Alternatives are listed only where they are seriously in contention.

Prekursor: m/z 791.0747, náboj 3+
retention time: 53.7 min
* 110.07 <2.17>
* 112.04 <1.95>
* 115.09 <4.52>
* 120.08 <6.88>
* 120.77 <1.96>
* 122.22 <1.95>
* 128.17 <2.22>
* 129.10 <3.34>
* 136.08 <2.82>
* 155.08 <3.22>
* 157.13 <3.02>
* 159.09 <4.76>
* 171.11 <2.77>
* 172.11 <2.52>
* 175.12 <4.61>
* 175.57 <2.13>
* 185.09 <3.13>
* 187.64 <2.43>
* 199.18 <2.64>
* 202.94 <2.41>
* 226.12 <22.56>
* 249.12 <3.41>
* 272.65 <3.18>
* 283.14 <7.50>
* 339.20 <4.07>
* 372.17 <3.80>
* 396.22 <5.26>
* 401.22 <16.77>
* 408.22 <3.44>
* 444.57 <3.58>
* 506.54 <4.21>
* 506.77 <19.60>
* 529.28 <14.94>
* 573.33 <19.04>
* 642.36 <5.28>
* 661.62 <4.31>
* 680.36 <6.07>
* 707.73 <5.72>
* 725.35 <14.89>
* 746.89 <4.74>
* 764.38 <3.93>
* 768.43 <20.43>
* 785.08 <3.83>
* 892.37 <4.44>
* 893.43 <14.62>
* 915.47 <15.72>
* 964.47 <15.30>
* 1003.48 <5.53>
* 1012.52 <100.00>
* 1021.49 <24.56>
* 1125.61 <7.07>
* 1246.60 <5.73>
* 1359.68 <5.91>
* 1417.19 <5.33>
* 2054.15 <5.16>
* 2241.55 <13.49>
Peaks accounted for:
  155.08 internal-GP
  159.09 W immonium
  171.11 internal-GL
  175.12 y1
  185.09 internal-PS
  226.12 b3
  283.14 internal-GPQ
  339.20 b4
  396.22 b5
  401.22 y3
  506.77 y8^2
  529.28 y4
  642.36 y5
  725.35 b8
  785.08 precursor-H2O^3
  893.43 b10
  915.47 y7
  964.47 b11
  1003.48 b12-H2O
  1012.52 y8
  1021.49 b12
  1125.61 y9
  1246.60 b14
  1359.68 b15
ID: PAGLGAEEPAAGPQLPSWLQPER
Conf.: high, 99%
Modifications: none
Elemental formula: C106H163N29O33
Explained intensity: 68%
Backbone bonds with an ion: 14 of 22
From protein: Protein Mis18-beta (OIP5, O43482)
Position in protein: 52-74
Observed mass: 2370.202 Da
Order not fixed by the main ion series: P1-G3, A6-E8, P9-A10, P13-Q14, S17-W18, P21-E22

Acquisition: Sample from Homo sapiens. Precursor fragmentation: HCD.